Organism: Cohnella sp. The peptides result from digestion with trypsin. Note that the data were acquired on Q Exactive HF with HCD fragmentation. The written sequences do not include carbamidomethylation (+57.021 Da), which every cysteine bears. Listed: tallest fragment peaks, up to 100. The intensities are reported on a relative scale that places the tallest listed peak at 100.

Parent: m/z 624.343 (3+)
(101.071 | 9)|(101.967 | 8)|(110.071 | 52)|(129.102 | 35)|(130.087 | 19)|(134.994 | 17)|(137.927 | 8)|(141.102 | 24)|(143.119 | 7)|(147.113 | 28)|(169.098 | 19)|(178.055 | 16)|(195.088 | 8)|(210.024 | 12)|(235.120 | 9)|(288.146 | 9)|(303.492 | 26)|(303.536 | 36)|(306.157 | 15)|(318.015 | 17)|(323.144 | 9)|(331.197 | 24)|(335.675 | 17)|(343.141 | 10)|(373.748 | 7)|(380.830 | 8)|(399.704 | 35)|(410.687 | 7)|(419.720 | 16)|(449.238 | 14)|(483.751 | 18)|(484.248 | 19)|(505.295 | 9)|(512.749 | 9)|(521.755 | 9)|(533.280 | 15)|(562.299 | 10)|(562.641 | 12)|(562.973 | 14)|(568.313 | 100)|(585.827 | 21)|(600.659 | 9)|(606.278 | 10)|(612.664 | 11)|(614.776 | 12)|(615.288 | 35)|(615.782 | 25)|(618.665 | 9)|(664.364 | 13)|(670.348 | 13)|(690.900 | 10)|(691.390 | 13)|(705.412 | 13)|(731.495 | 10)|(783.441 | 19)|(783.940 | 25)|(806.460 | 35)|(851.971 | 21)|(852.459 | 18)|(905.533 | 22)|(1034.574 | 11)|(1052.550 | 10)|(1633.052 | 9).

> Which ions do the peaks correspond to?
147.113 -> y1 +K, 505.295 -> y5, 705.412 -> y7 +VT, 806.460 -> y8 +T, 905.533 -> y9 +V, 585.827 -> y11^2 +HQ, 690.900 -> y13^2 +PL, 783.441 -> y15^2 +GQ, 851.971 -> y16^2 +H, 568.313 -> y16^3, 169.098 -> b2 +AP, 306.157 -> b3 +H, 419.720 -> b8^2, 483.751 -> b9^2 +Q, 533.280 -> b10^2 +V, 129.102 -> y1-H2O, 130.087 -> y1-NH3, 288.146 -> b3-H2O, 141.102 -> a2, 618.665 -> parent-NH3^3, 101.071 -> imm. Q, 110.071 -> imm. H, 484.248 -> b9^2+i, 783.940 -> y15^2+i

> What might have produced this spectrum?
APHGQPLHQVTVTSGTLK
ID confidence: 99%